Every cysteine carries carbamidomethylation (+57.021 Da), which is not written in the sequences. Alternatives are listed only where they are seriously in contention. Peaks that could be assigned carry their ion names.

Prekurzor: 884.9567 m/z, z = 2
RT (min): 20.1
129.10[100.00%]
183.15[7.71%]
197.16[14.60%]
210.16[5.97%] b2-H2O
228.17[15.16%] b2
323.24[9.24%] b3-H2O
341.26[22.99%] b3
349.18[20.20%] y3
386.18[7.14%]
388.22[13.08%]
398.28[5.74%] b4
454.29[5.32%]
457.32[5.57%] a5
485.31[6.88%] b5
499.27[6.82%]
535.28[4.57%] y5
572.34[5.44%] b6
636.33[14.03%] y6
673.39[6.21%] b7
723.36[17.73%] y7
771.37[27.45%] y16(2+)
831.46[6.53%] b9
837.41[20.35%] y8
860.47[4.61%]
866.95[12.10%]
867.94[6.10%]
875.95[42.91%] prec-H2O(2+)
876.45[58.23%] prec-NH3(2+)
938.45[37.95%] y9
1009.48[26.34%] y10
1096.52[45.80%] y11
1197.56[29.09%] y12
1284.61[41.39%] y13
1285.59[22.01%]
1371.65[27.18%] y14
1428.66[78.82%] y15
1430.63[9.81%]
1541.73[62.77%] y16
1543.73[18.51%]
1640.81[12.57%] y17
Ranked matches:
1. KVLGSSTSATNSTSVSSR: 99%
Mods: none
Error: +1.5 ppm
Matched intensity: 74%
Protein match: PCNA-associated factor (PCLAF, Q15004)
Order not shown by the fragments: S14-V15, S16-R18

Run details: This sample is of Homo sapiens origin. Experimental condition: extract: whole proteome; method: triplex SILAC (light/medium/heavy), basic reversed-phase fractionation, Q Exactive; silac mix: light DMSO, medium lenalidomide 1 uM, heavy lenalidomide 10 uM; fraction: 02. The protease here was trypsin. Fragmentation | HCD.